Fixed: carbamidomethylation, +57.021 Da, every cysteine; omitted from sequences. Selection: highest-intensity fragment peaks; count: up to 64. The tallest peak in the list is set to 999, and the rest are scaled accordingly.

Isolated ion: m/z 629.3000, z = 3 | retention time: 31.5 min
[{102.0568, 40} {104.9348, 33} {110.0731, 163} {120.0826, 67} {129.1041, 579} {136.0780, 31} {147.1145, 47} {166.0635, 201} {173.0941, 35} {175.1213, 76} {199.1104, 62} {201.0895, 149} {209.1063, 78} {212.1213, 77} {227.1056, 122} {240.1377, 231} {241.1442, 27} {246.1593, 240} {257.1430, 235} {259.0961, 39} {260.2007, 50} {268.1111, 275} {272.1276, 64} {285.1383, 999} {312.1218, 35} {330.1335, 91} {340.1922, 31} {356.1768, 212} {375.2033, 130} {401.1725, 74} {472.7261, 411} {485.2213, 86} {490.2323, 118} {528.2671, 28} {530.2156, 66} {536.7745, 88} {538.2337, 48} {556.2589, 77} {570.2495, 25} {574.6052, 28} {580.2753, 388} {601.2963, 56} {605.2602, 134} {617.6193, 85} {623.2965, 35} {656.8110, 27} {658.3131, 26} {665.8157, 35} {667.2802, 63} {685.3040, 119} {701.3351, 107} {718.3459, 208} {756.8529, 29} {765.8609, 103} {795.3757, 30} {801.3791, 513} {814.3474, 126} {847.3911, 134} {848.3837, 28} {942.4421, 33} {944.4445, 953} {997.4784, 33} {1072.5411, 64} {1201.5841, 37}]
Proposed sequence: FHAEAEEKPELDDEAR, probability 99%
Formula: C80H120N22O31; Theoretical neutral mass: 1884.8490 Da; Precursor error: +15.5 ppm; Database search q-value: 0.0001; Protein match: Arginine--tRNA ligase (argS, A0AAW9K761); Position in protein: 197-212; Organism: Carnobacterium maltaromaticum; Order not fixed by the main ion series: none
Identified fragments: 102.0568 (immonium E), 110.0731 (immonium H), 120.0826 (immonium F), 173.0941 (internal-AE-CO), 175.1213 (y1), 199.1104 (internal-PE-CO), 201.0895 (internal-AE), 209.1063 (internal-HA), 227.1056 (internal-PE), 246.1593 (y2), 257.1430 (a2), 259.0961 (internal-EE), 272.1276 (internal-AEA), 285.1383 (b2), 312.1218 (internal-EAE-H2O), 330.1335 (internal-EAE), 340.1922 (internal-PEL), 356.1768 (b3), 375.2033 (y3), 401.1725 (internal-AEAE), 472.7261 (y8²⁺), 485.2213 (b4), 490.2323 (y4), 528.2671 (a5), 536.7745 (y9²⁺), 556.2589 (b5), 570.2495 (internal-PELDD), 580.2753 (y15³⁺), 601.2963 (y10²⁺), 605.2602 (y5), 623.2965 (parent-H2O³⁺), 656.8110 (y11-H2O²⁺), 665.8157 (y11²⁺), 685.3040 (b6), 701.3351 (y12²⁺), 718.3459 (y6), 756.8529 (y13-H2O²⁺), 765.8609 (y13²⁺), 801.3791 (y14²⁺), 814.3474 (b7), 847.3911 (y7), 942.4421 (b8), 944.4445 (y8), 1072.5411 (y9), 1201.5841 (y10)

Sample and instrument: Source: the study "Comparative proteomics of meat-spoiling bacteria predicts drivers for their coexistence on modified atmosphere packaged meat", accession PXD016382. Digestion of the proteins employed trypsin. How were the spectra acquired? On Q Exactive HF-X, using HCD.